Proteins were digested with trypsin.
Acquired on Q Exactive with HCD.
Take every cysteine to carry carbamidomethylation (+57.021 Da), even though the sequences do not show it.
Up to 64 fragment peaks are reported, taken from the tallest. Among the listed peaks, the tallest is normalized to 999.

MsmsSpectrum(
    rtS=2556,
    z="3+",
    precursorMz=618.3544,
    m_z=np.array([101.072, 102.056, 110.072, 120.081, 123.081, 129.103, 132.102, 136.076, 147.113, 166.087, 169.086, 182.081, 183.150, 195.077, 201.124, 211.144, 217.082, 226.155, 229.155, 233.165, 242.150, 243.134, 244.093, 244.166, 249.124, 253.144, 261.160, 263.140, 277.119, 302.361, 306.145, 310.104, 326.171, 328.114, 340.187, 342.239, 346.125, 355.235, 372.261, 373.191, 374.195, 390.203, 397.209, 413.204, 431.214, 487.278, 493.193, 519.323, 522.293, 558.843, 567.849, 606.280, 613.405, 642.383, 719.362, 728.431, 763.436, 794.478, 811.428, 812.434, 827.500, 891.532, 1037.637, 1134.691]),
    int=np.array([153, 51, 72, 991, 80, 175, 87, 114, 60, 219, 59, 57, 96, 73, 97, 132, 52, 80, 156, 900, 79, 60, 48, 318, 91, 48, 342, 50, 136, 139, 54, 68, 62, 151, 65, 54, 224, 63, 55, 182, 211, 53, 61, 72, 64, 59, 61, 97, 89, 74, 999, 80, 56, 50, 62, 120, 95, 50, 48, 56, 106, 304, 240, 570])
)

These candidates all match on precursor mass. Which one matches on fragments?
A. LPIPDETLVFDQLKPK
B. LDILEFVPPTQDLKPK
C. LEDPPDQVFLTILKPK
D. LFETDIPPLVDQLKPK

D

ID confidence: high
Peak labels: 101.07 is imm(Q) | 102.06 is imm(E) | 120.08 is imm(F) | 129.10 is y1-H2O+ | 147.11 is y1+ | 183.15 is int(IP-CO) | 211.14 is int(IP) | 217.08 is int(TD) | 226.16 is y2-H2O+ | 233.17 is a2+ | 242.15 is int(QL) | 244.09 is int(DQ) | 244.17 is y2+ | 249.12 is int(FE-CO) | 261.16 is b2+ | 277.12 is int(FE) | 326.17 is int(DIP) | 328.11 is int(ETD-H2O) | 346.13 is int(ETD) | 355.24 is y3-NH3+ | 372.26 is y3+ | 390.20 is b3+ | 493.19 is int(FETD) | 519.32 is y9++ | 522.29 is int(PPLVD) | 558.84 is y10-H2O++ | 567.85 is y10++ | 606.28 is b5+ | 613.41 is y5+ | 719.36 is b6+ | 728.43 is y6+ | 827.50 is y7+ | 1037.64 is y9+ | 1134.69 is y10+